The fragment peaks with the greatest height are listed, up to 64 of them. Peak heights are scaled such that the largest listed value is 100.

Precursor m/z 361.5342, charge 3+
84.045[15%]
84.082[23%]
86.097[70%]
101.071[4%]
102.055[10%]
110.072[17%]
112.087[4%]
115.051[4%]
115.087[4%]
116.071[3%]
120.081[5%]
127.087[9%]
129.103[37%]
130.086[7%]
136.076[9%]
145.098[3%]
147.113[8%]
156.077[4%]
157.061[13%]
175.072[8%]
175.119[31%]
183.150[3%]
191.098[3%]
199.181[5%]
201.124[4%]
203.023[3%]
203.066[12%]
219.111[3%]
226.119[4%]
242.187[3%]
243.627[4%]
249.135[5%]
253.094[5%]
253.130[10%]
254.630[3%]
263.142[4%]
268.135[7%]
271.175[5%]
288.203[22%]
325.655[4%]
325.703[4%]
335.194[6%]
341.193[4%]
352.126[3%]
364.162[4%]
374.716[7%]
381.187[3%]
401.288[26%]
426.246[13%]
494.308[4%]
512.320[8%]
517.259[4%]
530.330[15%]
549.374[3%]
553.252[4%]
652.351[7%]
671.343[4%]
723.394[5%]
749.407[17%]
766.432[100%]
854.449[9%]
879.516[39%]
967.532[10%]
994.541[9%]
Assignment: KHDATELIR
ID confidence: fairly high, 90%
Modified residues: none | Monoisotopic mass: 1081.5880 Da | Precursor error: -6.7 ppm | Cleavages seen: 5 of 8 | Source protein: S-formylglutathione hydrolase (SMACR_02251, A0A8S8ZJR2) | Taxon: Sordaria macrospora | Measured neutral mass: 1081.581 Da | Order taken from the database: K1-D3, A4-T5
Peak identities: 86.097 imm L/I | 175.119 y1 | 401.288 y3 | 84.082 imm K-NH3 | 288.203 y2 | 110.072 imm H | 84.045 imm E-H2O | 530.330 y4 | 102.055 imm E | 512.320 y4-H2O | 268.135 b5-H2O^2 | 271.175 y2-NH3 | 249.135 b2-NH3 | 112.087 imm R-NH3 | 364.162 b3-NH3 | 191.098 b3^2 | 381.187 b3

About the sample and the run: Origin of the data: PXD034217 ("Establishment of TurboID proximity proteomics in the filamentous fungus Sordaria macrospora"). Derived from Sordaria macrospora. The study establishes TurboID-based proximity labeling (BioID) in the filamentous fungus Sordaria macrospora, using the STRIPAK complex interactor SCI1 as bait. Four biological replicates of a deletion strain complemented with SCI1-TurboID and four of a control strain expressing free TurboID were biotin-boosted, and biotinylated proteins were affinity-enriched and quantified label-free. Digestion was done with trypsin. The mass spectrometer was Q Exactive HF. Fragment m/z values are singly charged equivalents where a charge could be assigned, and as recorded otherwise.